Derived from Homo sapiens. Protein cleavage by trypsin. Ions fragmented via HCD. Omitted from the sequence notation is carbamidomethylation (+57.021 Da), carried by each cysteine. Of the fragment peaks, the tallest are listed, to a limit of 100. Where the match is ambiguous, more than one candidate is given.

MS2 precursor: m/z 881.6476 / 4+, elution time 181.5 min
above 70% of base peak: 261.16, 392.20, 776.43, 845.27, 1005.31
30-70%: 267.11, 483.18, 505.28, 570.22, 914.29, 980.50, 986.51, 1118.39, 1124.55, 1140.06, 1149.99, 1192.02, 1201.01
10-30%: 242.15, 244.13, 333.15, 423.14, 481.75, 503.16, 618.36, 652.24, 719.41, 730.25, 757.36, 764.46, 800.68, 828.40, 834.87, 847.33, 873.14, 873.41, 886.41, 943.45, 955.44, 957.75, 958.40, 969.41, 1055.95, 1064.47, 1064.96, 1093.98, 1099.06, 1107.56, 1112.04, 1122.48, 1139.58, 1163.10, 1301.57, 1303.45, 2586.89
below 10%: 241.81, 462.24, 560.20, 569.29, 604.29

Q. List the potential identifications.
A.
#1 HESESCDCLQGFQIVHSLGGGTGSGM[Oxidation]GTLLMNK: high, 99%

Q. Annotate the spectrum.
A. LQ internal = 242.15, y2-NH3 = 244.13, y2 = 261.16, b2 = 267.11, QGF internal = 333.15, y3 = 392.20, b7²⁺ = 423.14, y8²⁺ = 462.24, y9-H2O²⁺ = 481.75, b4 = 483.18, b8²⁺ = 503.16, y4 = 505.28, b5 = 570.22, y12-H2O²⁺ = 604.29, y5 = 618.36, b11²⁺ = 652.24, y6 = 719.41, b6 = 730.25, y7 = 776.43, b22³⁺ = 800.68, b7 = 845.27, b28³⁺ = 969.41, y9 = 980.50, b8 = 1005.31, b18-NH3²⁺ = 1055.95, b18²⁺ = 1064.47, b9 = 1118.39, y11 = 1124.55, y23²⁺ = 1139.58, b21²⁺ = 1149.99, b22-NH3²⁺ = 1192.02, b11 = 1303.45

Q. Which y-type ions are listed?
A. y2, y3, y4, y5, y6, y7, y8, y9, y11 and y23.

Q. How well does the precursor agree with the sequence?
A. theoretical_mz=881.6482; error=-0.7 ppm.

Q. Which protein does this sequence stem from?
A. Tubulin beta-1 chain (TUBB1, Q9H4B7), residues 122 to 154.